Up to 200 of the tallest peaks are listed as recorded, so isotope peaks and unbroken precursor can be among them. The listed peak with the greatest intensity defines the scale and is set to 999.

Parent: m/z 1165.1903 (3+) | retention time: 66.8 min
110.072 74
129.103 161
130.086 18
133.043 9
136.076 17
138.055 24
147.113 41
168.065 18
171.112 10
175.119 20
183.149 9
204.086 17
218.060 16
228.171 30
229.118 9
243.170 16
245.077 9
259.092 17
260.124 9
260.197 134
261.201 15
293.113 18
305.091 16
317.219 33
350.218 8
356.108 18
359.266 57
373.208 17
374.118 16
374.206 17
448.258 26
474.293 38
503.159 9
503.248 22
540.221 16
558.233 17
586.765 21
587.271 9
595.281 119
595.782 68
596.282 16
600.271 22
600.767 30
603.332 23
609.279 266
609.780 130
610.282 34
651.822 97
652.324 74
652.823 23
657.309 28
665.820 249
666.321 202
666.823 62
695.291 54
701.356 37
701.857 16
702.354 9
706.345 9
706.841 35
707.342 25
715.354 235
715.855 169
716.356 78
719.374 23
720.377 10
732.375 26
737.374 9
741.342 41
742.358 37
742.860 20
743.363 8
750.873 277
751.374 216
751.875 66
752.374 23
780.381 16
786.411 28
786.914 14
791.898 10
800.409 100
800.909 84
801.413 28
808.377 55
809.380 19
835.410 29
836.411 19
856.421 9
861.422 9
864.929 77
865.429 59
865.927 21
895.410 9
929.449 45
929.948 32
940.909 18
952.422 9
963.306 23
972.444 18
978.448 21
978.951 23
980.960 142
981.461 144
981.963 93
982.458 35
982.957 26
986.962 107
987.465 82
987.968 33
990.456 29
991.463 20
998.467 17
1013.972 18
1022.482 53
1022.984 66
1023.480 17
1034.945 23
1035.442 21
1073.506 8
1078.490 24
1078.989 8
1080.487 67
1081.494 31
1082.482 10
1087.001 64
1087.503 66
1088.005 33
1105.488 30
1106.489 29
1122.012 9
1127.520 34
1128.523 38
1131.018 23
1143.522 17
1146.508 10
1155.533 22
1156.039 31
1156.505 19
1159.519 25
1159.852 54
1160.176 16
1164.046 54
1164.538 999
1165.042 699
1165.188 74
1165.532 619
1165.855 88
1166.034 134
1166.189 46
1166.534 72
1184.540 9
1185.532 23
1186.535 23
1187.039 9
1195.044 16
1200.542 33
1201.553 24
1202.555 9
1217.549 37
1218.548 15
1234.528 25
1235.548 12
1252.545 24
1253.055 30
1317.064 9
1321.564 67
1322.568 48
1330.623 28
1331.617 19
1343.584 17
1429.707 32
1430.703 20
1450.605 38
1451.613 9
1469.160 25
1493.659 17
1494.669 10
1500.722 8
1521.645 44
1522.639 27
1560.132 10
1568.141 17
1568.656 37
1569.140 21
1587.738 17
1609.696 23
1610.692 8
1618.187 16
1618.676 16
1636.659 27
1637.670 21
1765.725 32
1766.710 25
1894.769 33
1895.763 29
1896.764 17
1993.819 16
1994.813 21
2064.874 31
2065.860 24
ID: C[Carbamidomethyl]GSGPVHISGQHLVAVEEDAESEDEEEEDVKL
Match confidence: 99%
Modified residues: carbamidomethylation on C1 | Formula: C144H225N39O60S | Error: +0.5 ppm | Intensity explained: 52% | Bond coverage: 27 of 31 | Source protein: Nucleophosmin (NPM1, P06748) | Precursor neutral mass: 3492.549 Da | Order not shown by the fragments: C1-G2, G4-V6, K31-L32
Annotated peaks: 110.072 H immonium, 133.043 a1, 171.112 int. VA, 218.060 b2, 228.171 int. VK, 229.118 int. VE, 243.170 y2-NH3, 245.077 int. ED, 259.092 int. EE, 260.197 y2, 261.201 y2 13C, 305.091 b3, 350.218 int. VHI, 356.108 int. EED-H2O, 359.266 y3, 374.118 int. EED, 474.293 y4, 503.159 int. EDEE, 540.221 b6-H2O, 558.233 b6, 600.271 b12-H2O++, 600.767 b12-NH3++, 603.332 y5, 609.279 b12++, 609.780 b12++ 13C, 610.282 b12++ 13C2, 657.309 b13-NH3++, 665.820 b13++, 666.321 b13++ 13C, 666.823 b13++ 13C2, 695.291 b7, 706.345 b14-H2O++, 706.841 b14-NH3++, 707.342 b14-NH3++ 13C, 715.354 b14++, 715.855 b14++ 13C, 716.356 b14++ 13C2, 732.375 y6, 742.358 b15-NH3++, 742.860 b15-NH3++ 13C, 743.363 b15-NH3++ 13C2, 750.873 b15++, 751.374 b15++ 13C, 751.875 b15++ 13C2, 752.374 b15++ 13C3, 780.381 a8, 791.898 b16-NH3++, 800.409 b16++, 800.909 b16++ 13C, 801.413 b16++ 13C2, 808.377 b8, 809.380 b8 13C, 856.421 b17-NH3++, 861.422 y7, 864.929 b17++, 865.429 b17++ 13C, 865.927 b17++ 13C2, 895.410 b9, 929.449 b18++, 929.948 b18++ 13C, 952.422 b10, 972.444 y8-H2O, 978.448 b19-NH3++, 978.951 b19-NH3++ 13C, 986.962 b19++, 987.465 b19++ 13C, 987.968 b19++ 13C2, 990.456 y8, 991.463 y8 13C, 1013.972 b20-NH3++, 1022.482 b20++, 1022.984 b20++ 13C, 1023.480 b20++ 13C2, 1078.490 b21-NH3++, 1078.989 b21-NH3++ 13C, 1080.487 b11, 1081.494 b11 13C, 1087.001 b21++, 1087.503 b21++ 13C, 1088.005 b21++ 13C2, 1105.488 y9, 1106.489 y9 13C, 1122.012 b22-NH3++, 1159.519 precursor-NH3+++, 1159.852 precursor-NH3+++ 13C, 1165.188 precursor+++, 1195.044 b23++, 1217.549 b12, 1218.548 b12 13C, 1234.528 y10, 1252.545 b24++, 1253.055 b24++ 13C, 1317.064 b25++, 1321.564 y11, 1322.568 y11 13C, 1330.623 b13, 1331.617 b13 13C, 1343.584 y24++, 1429.707 b14, 1430.703 b14 13C, 1450.605 y12, 1451.613 y12 13C, 1500.722 b15, 1521.645 y13, 1522.639 y13 13C, 1568.141 b29++, 1568.656 b29++ 13C, 1636.659 y14, 1637.670 y14 13C, 1765.725 y15, 1894.769 y16, 1895.763 y16 13C, 1896.764 y16 13C2, 1993.819 y17, 1994.813 y17 13C, 2064.874 y18, 2065.860 y18 13C

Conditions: This sample is of Homo sapiens origin. Sample conditions: material: bladder tissue; method: LC-MS/MS, Q Exactive HF. The fragments were produced by HCD.